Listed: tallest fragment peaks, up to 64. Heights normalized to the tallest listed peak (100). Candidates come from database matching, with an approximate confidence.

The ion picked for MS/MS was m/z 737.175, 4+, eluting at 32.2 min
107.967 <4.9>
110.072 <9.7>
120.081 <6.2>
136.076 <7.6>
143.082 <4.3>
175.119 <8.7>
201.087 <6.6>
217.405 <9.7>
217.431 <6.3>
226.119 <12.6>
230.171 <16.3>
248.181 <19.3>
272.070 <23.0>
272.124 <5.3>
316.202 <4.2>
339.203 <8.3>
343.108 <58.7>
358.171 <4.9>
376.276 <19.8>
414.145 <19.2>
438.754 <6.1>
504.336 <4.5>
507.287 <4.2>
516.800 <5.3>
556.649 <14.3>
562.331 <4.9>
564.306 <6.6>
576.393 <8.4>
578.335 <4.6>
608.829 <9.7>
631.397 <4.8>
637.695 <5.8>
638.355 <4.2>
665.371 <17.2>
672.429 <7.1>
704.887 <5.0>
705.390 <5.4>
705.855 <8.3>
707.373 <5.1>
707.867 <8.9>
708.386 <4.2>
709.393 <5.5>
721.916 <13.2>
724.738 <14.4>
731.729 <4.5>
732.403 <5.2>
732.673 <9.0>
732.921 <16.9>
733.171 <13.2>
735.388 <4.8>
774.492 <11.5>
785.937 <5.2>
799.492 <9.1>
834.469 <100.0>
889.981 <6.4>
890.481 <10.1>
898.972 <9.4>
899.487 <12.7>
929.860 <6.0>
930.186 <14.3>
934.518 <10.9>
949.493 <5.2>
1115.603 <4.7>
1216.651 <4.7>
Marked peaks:
  376.276 y(1) +K(tmt)
  576.393 y(3) +SI
  774.492 y(5) +PT
  438.754 b(3)^2 +(tmt)-K(tmt)C(cam)E
  507.287 b(4)^2 +H
  564.306 b(5)^2 +N
  562.331 b(8)^3 +LSK(tmt)
  637.695 b(10)^3 +PE
  724.738 b(12)^3 +FN
  732.673 precursor-H2O^4
  732.921 precursor-NH3^4
  672.429 int. NLSK(tmt)
  110.072 immonium H
  120.081 immonium F
  230.171 tag ion
  733.171 precursor-NH3^4+i
Possible identities:
  (tmt)-K(tmt)C(cam)EHNLSK(tmt)PEFNPTSIK(tmt) (confidence 99%)
Modified residues: a TMT 6/10/11-plex tag on the N-terminus, a TMT 6/10/11-plex tag on K1, carbamidomethylation on C2, a TMT 6/10/11-plex tag on K8 and a TMT 6/10/11-plex tag on K17
Elemental formula: C120[13C]16H221N29[15N]4O36S
Intensity explained: 23%
Bond coverage: 8 of 16
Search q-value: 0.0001
Protein's organism: Rattus norvegicus
Observed mass: 2944.671 Da

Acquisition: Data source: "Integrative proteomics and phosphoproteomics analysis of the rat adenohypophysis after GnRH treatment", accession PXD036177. organism=Rattus norvegicus. Conditions of this sample: material: adenohypophysis; multiplexed conditions: negative control and GnRH (gonadorelin) treated. Proteins were subjected to digestion with trypsin. Instrument: Q Exactive HF; fragmentation: HCD.